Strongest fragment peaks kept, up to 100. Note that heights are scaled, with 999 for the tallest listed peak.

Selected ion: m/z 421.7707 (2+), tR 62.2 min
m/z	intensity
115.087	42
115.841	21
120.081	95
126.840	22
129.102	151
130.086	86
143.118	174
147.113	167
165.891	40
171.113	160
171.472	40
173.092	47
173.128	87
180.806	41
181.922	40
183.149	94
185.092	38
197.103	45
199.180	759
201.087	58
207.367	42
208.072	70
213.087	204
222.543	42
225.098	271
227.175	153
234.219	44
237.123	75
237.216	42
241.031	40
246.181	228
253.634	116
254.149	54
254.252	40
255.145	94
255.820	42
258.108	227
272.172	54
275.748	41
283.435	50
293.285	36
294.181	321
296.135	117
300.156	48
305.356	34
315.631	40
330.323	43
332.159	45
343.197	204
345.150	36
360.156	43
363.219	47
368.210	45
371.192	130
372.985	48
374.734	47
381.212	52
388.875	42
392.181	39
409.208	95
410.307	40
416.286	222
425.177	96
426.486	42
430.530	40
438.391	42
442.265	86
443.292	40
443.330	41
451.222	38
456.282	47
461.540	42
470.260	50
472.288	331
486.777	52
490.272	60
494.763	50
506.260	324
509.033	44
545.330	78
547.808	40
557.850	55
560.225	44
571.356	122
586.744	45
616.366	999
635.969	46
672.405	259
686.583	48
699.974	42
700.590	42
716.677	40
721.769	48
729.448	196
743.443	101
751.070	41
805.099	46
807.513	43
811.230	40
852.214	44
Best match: LIAEGLVK, confident
Modifications: none
Elemental formula: C39H71N9O11
Precursor mass error: -0.5 ppm
Share of listed intensity explained: 35%
Protein match: Pre-rRNA-processing protein TSR2 (CHLRE_10g426250v5, A0A2K3D9I7)
Protein positions: 102-109
Organism: Chlamydomonas reinhardtii
Stretches of unproven order: G5-L6
Interpreted peaks: 129.102 y1-H2O, 130.086 y1-NH3, 147.113 y1, 199.180 a2, 227.175 b2, 246.181 y2, 258.108 internal AEG, 300.156 internal EGL, 371.192 internal IAEG, 416.286 y4, 545.330 y5, 616.366 y6, 729.448 y7

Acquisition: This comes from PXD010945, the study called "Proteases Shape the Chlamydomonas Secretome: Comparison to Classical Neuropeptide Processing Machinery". The biological material was derived from Chlamydomonas reinhardtii. Sample details: material: soluble secretome of mating gametes; extract: SDS-PAGE gel slice, tryptic digest. Digestion: trypsin. Mass spectrometer: Orbitrap Fusion.